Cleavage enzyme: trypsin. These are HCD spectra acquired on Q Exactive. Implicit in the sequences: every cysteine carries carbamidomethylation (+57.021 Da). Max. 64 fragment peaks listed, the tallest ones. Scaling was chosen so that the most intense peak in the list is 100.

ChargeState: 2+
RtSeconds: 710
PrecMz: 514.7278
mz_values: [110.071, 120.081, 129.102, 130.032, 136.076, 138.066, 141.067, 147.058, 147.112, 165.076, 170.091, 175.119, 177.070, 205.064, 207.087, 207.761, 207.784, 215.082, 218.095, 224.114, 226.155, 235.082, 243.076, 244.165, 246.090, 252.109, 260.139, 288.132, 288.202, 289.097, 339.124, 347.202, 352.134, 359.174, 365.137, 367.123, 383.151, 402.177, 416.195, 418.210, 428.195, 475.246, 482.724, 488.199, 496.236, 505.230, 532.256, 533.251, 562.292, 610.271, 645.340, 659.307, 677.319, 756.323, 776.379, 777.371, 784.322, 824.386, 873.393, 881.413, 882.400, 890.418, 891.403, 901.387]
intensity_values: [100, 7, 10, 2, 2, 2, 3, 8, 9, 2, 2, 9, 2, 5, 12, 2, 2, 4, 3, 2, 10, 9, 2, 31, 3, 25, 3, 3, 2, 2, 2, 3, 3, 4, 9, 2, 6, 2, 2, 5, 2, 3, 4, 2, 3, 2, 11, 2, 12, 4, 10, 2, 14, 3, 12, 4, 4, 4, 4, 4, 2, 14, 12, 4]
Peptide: M(ox)GFDSQTAR
Estimated confidence: good
Alternative assignments: none
Modified residues: oxidation on M1 | Chemical formula: C41H65N13O16S | Error: +1.7 ppm | Share of listed intensity explained: 17% | Bonds covered: 6 of 8 | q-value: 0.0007 | Observed mass: 1027.441 Da | Order taken from the database: S5-Q6, T7-A8
Peak labels: 120.081 (imm(F)), 141.067 (b2-CH4SO+), 175.119 (y1+), 177.070 (a2+), 205.064 (b2+), 288.132 (b3-CH4SO+), 347.202 (y3+), 352.134 (b3+), 482.724 (p-CH4SO++), 562.292 (y5+), 659.307 (y6-H2O+), 677.319 (y6+), 824.386 (y7+), 881.413 (y8+)